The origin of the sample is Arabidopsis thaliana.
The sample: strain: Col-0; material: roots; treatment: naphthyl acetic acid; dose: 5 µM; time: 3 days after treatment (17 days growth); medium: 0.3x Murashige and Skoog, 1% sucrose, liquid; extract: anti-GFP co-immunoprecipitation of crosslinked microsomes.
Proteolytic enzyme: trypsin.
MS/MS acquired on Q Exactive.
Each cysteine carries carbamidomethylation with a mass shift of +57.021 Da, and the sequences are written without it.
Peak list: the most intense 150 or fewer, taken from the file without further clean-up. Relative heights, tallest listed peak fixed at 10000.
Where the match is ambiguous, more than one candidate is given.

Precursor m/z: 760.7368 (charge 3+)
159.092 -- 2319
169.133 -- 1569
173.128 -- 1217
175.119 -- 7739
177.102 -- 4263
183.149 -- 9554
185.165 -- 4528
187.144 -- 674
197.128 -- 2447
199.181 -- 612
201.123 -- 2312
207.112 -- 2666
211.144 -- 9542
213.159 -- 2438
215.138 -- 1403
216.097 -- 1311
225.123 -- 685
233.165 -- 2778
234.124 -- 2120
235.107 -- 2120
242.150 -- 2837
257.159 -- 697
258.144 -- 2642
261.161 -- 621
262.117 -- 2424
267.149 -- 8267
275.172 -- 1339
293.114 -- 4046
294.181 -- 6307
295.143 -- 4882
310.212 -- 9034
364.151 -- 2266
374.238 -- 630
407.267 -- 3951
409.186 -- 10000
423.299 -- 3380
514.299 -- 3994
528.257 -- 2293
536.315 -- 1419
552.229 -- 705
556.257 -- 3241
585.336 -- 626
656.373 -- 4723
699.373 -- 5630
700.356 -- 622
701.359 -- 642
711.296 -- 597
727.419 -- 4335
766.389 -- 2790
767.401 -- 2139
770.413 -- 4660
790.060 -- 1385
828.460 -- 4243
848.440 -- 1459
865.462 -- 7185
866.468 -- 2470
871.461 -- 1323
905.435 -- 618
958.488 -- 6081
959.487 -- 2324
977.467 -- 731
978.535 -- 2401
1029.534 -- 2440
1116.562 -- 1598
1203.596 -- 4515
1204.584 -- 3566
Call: FFNFPIVLVSSASTAYEIFK, 99%
Mods: none
Calculated mass: 2279.1878 Da
Explained intensity: 47%
Bond coverage: 16 of 19
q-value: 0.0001
Order not shown by the fragments: P5-I6, F19-K20
What each peak is: 409.186 (b(3)); 310.212 (internal PIV); 267.149 (a(2)); 865.462 (b(7)); 294.181 (y(2)); 958.488 (y(8)); 699.373 (y(5)); 295.143 (b(2)); 770.413 (y(6)); 1203.596 (y(11)); 407.267 (y(3)); 423.299 (internal PIVL); 556.257 (b(4)); 766.389 (b(6)); 866.468 (b(7) isotope); 1029.534 (y(9)); 978.535 (b(8)); 959.487 (y(8) isotope); 364.151 (internal AYE); 1116.562 (y(10)); 848.440 (b(7)-NH3); 536.315 (y(4)); 871.461 (y(7))